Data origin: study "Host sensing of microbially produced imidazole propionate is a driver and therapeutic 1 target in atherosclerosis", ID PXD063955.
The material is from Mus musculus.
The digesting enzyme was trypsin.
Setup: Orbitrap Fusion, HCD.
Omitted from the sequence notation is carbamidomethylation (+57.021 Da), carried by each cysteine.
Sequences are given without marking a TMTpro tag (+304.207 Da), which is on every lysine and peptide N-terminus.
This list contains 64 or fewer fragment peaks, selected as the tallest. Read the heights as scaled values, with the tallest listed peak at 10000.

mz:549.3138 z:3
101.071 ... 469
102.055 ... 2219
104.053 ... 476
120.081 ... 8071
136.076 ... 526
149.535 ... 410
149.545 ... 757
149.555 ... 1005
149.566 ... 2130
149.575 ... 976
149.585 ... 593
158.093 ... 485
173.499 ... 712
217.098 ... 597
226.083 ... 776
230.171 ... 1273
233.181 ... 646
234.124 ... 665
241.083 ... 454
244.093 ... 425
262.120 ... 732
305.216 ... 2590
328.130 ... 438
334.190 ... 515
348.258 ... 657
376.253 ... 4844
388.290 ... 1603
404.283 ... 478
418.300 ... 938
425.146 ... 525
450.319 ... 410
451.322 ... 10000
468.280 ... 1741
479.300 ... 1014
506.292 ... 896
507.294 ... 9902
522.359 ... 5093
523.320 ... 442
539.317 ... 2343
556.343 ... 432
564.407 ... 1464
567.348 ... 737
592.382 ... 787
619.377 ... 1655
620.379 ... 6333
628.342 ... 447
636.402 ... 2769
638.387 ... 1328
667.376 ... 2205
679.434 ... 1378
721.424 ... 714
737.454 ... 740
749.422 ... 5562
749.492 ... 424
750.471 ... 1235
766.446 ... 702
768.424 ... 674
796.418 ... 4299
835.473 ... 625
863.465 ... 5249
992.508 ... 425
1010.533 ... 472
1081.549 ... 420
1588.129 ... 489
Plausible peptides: {"AMIENFNAK": "firm, 99%"}
Mods: only the fixed ones | Formula: C61[13C]14H122N14[15N]4O20S | Calculated mass: 1644.9155 Da | Matched intensity: 66% | Cleavages seen: 8 of 8 | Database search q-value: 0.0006 | Residues whose order the peaks leave open: none
Labelled peaks: imm. E (102.055) | imm. M (104.053) | imm. F (120.081) | int EN-H2O (226.083) | int NF-CO (234.124) | int EN (244.093) | int NF (262.120) | tag ion (305.216) | a1 (348.258) | b1 (376.253) | y1 (451.322) | a2 (479.300) | b2 (507.294) | y2 (522.359) | a3 (592.382) | y3-NH3 (619.377) | b3 (620.379) | y3 (636.402) | a4 (721.424) | b4 (749.422) | y4-NH3 (766.446) | a5 (835.473) | b5 (863.465) | b6 (1010.533)